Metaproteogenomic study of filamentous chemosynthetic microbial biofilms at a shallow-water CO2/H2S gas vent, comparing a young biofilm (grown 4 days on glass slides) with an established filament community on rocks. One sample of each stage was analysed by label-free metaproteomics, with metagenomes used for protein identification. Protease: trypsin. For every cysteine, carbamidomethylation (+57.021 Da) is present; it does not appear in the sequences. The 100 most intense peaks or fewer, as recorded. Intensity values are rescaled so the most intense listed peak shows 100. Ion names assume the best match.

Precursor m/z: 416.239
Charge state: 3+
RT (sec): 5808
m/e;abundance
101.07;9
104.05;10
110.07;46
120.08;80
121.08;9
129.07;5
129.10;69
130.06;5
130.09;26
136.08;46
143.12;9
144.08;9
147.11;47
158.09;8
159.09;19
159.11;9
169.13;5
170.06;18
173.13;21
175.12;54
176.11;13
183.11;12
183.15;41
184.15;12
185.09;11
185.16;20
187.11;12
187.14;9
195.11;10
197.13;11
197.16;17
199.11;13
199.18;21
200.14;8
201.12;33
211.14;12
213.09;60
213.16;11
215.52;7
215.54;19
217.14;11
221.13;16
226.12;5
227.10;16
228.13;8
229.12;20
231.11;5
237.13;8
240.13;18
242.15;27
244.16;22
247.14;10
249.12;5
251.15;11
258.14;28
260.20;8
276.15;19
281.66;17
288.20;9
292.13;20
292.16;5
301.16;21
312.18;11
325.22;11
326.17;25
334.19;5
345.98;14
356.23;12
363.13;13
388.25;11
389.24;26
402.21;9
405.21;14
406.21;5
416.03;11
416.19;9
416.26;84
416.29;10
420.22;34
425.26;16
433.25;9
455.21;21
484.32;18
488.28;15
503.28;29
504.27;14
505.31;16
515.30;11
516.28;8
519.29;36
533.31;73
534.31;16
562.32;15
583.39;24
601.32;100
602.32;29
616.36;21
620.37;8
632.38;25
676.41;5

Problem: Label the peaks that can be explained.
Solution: imm(Q) 101.07 | y1-H2O+ 129.10 | y1-NH3+ 130.09 | imm(Y) 136.08 | y1+ 147.11 | y2-H2O+ 258.14 | y2+ 276.15 | b2+ 292.16 | y5++ 301.16 | LPD internal 326.17 | y3+ 389.24 | b3-H2O+ 402.21 | YQL internal 405.21 | b3+ 420.22 | PDIE internal 455.21 | y4+ 504.27 | a4+ 505.31 | b4-H2O+ 515.30 | b4-NH3+ 516.28 | b4+ 533.31 | b4+ iso1 534.31 | y5+ 601.32 | y5+ iso1 602.32

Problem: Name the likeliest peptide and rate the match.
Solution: KYQLLPDIEK (0.99)

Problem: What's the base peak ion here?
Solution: m/z 601.32, ion y5+, the last 5 residues (PDIEK), charge 1+.